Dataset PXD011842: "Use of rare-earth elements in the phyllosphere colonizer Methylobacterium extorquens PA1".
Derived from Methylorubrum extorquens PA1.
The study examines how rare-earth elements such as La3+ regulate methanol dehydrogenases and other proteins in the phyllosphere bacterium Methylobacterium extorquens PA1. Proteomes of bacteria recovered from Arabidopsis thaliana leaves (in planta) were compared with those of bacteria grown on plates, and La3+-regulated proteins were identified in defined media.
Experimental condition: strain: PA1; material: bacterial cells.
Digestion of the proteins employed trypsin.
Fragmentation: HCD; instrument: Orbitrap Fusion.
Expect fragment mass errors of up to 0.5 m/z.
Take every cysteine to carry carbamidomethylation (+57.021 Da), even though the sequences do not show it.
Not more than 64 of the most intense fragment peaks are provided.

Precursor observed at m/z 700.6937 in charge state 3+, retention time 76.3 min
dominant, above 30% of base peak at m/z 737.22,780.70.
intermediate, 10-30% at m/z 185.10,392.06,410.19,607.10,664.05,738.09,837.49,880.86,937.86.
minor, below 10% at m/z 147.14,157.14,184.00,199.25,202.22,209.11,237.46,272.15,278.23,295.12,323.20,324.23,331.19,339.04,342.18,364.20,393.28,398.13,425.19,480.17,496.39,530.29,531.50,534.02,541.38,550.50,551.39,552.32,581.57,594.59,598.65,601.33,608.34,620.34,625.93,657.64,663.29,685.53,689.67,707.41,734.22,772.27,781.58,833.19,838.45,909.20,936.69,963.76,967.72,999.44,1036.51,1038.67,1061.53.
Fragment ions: y(2) +PR at 272.15, y(11)++ at 607.10, y(13)++ +FL at 737.22, y(16)++ +SLS at 880.86, y(17)++ +G at 909.20, y(18)++ +G at 937.86, b(12)++ at 530.29, y(1)-H2O at 157.14, b(2)-H2O at 209.11, b(4)-H2O at 323.20, b(5)-H2O at 410.19, y(14)++ or b(16)++ at 780.70
Peptide: EPGGSLSFLGGGQWADRLPR
Certainty: near certain
Molecular formula: C93H142N28O28
Precursor error: +2.1 ppm
Backbone bonds with an ion: 7 of 19
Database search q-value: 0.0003
Precursor neutral mass: 2099.059 Da